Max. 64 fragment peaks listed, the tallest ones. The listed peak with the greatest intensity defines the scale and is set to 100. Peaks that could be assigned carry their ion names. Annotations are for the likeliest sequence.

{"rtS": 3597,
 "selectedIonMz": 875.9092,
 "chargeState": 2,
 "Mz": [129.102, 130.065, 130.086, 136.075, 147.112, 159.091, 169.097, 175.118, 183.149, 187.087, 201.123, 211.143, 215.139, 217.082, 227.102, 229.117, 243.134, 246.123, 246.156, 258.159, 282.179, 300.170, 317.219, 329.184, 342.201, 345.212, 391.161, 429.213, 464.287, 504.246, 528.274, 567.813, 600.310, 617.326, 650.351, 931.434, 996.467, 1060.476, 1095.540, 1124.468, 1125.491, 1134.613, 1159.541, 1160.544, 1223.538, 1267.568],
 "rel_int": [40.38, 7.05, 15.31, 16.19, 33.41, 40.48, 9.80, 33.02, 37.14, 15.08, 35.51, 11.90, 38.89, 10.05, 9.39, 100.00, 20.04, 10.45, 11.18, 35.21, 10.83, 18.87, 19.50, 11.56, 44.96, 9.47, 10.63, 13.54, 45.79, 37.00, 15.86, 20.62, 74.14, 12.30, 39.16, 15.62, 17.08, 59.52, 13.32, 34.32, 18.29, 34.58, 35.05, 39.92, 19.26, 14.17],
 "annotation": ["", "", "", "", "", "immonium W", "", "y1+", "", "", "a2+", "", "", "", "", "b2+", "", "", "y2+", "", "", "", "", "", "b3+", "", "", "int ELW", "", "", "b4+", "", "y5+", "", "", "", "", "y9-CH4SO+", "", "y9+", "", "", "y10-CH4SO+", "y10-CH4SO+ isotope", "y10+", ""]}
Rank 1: VELWVEM(+15.99)M(+15.99)TPQEAR
Confidence: 99%
Modifications: oxidation on M7 and oxidation on M8; Chemical formula: C75H119N19O25S2; Monoisotopic mass: 1749.8066 Da; Error: -1.6 ppm; Matched intensity: 46%; Bonds covered: 7 of 13; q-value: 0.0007; Precursor neutral mass: 1749.804 Da

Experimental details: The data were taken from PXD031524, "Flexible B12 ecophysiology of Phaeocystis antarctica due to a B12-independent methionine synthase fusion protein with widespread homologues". The sample under study is from Phaeocystis antarctica. The study examines how the Antarctic haptophyte Phaeocystis antarctica responds to a matrix of iron and vitamin B12 conditions, testing whether it requires B12. Cultures were analysed by label-free shotgun proteomics with proteogenomics, which detected a B12-independent methionine synthase fusion protein (MetE-fusion). The protease here was trypsin. The peptides were measured on Q Exactive.